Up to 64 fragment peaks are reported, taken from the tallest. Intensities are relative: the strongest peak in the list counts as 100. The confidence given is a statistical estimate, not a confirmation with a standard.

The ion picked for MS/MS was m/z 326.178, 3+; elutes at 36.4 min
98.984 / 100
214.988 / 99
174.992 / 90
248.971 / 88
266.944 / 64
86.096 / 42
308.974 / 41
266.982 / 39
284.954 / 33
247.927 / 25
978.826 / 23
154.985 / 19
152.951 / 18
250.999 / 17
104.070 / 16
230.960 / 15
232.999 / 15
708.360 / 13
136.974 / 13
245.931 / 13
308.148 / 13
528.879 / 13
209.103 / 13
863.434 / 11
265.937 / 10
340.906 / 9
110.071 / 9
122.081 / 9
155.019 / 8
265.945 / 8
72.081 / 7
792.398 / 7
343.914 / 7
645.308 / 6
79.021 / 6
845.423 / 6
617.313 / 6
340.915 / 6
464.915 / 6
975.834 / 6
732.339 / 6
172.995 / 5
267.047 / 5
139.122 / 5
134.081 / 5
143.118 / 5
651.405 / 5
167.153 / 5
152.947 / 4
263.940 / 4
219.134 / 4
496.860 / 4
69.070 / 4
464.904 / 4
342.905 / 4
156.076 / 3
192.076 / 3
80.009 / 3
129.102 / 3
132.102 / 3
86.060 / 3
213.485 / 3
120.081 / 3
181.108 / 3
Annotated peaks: 132.102 -> y1, 219.134 -> y2, 792.398 -> y7, 863.434 -> y8, 845.423 -> b8, 86.096 -> imm. L/I, 110.071 -> imm. H
Possible peptides:
1. IAHELGHSL - 60%
2. something else - 40%
Observed mass: 975.512 Da

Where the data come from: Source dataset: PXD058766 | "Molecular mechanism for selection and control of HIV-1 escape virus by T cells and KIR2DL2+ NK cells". Species listed for the study: Homo sapiens and Human immunodeficiency virus 1. Sample details: strain: CD4.221-C*12:02; material: B lymphoblastoid cells; treatment: HIV-1 NL4-3 infection; genotype: virus wild type; time: 3 days post infection; extract: HLA class I peptides (W6/32 immunoprecipitation); fraction: odd fraction pool. The spectra come from peptides that were not subjected to protease digestion. MS used: Q Exactive HF.